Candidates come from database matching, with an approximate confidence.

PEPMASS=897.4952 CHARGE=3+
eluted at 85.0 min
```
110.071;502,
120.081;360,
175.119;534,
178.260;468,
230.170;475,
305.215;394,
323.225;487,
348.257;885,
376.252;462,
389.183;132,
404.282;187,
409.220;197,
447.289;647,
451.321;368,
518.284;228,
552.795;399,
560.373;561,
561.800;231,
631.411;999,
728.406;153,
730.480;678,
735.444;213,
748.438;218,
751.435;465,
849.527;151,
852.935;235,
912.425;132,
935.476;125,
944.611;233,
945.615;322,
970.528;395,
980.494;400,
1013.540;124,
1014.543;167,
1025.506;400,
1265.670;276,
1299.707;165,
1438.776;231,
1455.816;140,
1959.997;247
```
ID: (+304.21)-AFLDFHSLPYQVVEVNPVRR
Confidence: fairly high
Intensity explained: 39%
Bonds covered: 6 of 19
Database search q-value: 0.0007
Protein match: Prostaglandin E synthase 2 (Ptges2, Q8BWM0)
Order taken from the database: F2-D4, F5-H6, P9-R19
Annotation: 110.07 [H immonium], 120.08 [F immonium], 175.12 [y1], 305.22 [tag ion], 348.26 [a1], 376.25 [b1], 389.18 [int PYQ], 518.28 [b6++], 552.80 [b7-H2O++], 561.80 [b7++], 728.41 [y12++], 751.44 [b4], 970.53 [y16++], 1438.78 [y12-NH3], 1455.82 [y12]

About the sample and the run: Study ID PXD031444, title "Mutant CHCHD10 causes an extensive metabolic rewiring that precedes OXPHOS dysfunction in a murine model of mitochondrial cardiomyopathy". The biological source of the sample is Mus musculus. Experimental condition: material: heart. Proteolysis was carried out with trypsin. The spectra come from Orbitrap Fusion Lumos, and fragmentation was by HCD.